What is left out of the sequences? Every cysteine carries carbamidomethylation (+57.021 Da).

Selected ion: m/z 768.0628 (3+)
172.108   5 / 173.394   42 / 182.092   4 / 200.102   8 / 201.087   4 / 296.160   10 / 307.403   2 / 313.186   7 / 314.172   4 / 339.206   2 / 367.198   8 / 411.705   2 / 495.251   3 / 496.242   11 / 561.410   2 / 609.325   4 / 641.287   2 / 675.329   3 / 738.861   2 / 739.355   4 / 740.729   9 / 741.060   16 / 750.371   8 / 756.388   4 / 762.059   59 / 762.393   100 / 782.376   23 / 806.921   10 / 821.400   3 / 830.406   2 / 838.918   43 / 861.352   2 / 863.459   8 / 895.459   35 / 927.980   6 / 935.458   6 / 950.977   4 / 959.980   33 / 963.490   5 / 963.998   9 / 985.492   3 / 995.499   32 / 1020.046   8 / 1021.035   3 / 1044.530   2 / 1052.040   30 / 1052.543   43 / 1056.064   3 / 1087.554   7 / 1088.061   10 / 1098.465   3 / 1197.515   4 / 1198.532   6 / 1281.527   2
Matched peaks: a2 at 172.11, b2-H2O at 182.09, b2 at 200.10, internal-AE at 201.09, b3-NH3 at 296.16, b3 at 313.19, internal-LAE at 314.17, b4-NH3 at 367.20, b5-H2O at 495.25, b5-NH3 at 496.24, b6-NH3 at 609.33, y12^2 at 738.86, y13-CH4SO^2 at 750.37, parent-H2O^3 at 762.06, parent-NH3^3 at 762.39, y13^2 at 782.38, y14-CH4SO^2 at 806.92, y6 at 821.40, y14-NH3^2 at 830.41, y14^2 at 838.92, y15-CH4SO^2 at 863.46, y15^2 at 895.46, y16-CH4SO^2 at 927.98, y16-H2O^2 at 950.98, y16^2 at 959.98, y17^2 at 995.50, y18-CH4SO^2 at 1020.05, y18^2 at 1052.04, y18^2+i at 1052.54, y19^2 at 1087.55, y19^2+i at 1088.06
Candidate peptides:
* QALAEIISQVEALDM[Oxidation]DEVRR (prob. 0.90)
Modifications: oxidation on M15; Elemental formula: C96H164N28O35S; Mass error: +1.3 ppm; Matched intensity: 79%; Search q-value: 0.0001; From protein: Thioredoxin (trxC, A0A0D8FYM1)

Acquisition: Source organism: Ferrimicrobium acidiphilum DSM 19497. Digestion: trypsin. Fragmentation by HCD; spectra measured on Orbitrap Fusion.